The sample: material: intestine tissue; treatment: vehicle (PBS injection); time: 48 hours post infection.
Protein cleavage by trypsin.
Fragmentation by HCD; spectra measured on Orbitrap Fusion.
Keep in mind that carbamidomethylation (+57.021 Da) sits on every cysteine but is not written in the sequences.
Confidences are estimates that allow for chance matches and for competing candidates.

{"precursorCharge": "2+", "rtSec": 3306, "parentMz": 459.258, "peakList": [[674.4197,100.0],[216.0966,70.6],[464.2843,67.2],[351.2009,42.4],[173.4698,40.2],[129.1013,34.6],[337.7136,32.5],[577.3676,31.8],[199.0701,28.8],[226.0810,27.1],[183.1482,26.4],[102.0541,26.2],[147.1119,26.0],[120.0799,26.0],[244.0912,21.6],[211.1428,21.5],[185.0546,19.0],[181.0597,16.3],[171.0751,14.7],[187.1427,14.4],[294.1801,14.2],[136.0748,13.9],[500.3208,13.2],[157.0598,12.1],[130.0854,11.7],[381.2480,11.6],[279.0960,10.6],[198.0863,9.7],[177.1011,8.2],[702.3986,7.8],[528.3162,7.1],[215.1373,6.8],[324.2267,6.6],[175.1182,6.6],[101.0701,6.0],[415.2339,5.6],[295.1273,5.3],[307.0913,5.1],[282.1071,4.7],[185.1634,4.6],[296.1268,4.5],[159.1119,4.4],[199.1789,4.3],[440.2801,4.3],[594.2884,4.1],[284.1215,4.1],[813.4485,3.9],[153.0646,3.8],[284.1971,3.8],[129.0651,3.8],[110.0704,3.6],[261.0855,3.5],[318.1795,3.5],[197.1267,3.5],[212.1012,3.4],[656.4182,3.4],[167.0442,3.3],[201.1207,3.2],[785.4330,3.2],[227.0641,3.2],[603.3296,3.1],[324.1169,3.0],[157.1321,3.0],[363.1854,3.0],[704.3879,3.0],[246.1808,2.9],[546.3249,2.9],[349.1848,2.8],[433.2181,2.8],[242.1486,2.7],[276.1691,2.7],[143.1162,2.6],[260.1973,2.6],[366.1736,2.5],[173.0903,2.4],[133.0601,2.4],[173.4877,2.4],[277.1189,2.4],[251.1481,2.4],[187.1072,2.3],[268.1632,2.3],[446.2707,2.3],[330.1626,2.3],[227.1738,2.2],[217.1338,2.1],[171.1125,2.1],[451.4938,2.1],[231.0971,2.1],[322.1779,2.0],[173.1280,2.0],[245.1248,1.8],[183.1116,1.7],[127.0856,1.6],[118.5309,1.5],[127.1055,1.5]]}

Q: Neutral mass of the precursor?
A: That works out to 916.501 Da: (m/z − 1.00728) × 2.

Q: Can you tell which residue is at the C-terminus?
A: K (lysine).

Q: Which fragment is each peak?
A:
* 147.1119 = y1
* 294.1801 = y2
* 351.2009 = y3
* 464.2843 = y4
* 577.3676 = y5
* 674.4197 = y6
* 337.7136 = y6++
* 244.0912 = b2
* 129.1013 = y1-H2O
* 130.0854 = y1-NH3
* 276.1691 = y2-H2O
* 446.2707 = y4-H2O
* 226.0810 = b2-H2O
* 227.0641 = b2-NH3
* 324.1169 = b3-NH3
* 216.0966 = a2
* 143.1162 = LG-CO internal
* 171.1125 = LG internal
* 183.1482 = PI-CO internal
* 199.1789 = IL-CO internal
* 211.1428 = PI internal
* 227.1738 = IL internal
* 284.1971 = ILG internal
* 318.1795 = LGF internal
* 324.2267 = PIL internal
* 381.2480 = PILG internal
* 528.3162 = PILGF internal
* 102.0541 = Imm-E
* 120.0799 = Imm-F

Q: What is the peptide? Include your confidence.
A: NEPILGFK
Confidence: 99%

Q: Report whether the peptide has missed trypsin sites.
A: No missed sites.

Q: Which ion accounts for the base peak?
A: m/z 674.4197 represents y6, namely the last 6 residues (PILGFK), charge 1+.